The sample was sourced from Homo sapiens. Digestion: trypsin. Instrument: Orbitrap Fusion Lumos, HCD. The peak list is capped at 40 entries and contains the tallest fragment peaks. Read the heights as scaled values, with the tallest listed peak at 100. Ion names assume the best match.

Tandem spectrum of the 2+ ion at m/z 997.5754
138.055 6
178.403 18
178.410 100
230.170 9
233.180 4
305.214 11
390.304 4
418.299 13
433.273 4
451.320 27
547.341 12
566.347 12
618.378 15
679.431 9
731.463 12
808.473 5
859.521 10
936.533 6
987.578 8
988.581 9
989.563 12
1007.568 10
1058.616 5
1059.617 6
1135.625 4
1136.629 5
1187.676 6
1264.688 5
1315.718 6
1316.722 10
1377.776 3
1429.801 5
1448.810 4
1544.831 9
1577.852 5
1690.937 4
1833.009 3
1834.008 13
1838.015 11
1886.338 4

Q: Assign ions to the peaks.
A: y1 (451.320) | y2 (566.347) | y3 (679.431) | y4 (808.473) | y5 (936.533) | y6 (1007.568) | y7 (1135.625) | b1 (418.299) | b2 (547.341) | b3 (618.378) | b4 (731.463) | b5 (859.521) | b6 (987.578) | b7 (1058.616) | b9 (1315.718) | y6-18 (989.563) | y10-18 (1429.801) | a1 (390.304) | cleaved tag (305.214) | b6 isotope (988.581) | b7 isotope (1059.617) | y7 isotope (1136.629)

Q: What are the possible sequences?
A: (+304.21)-LEALQQAQEIDK(+304.21)
ID confidence: confident
Next best: nothing close

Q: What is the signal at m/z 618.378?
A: m/z 618.378 corresponds to b3, i.e. the first 3 residues (LEA), charge 1+.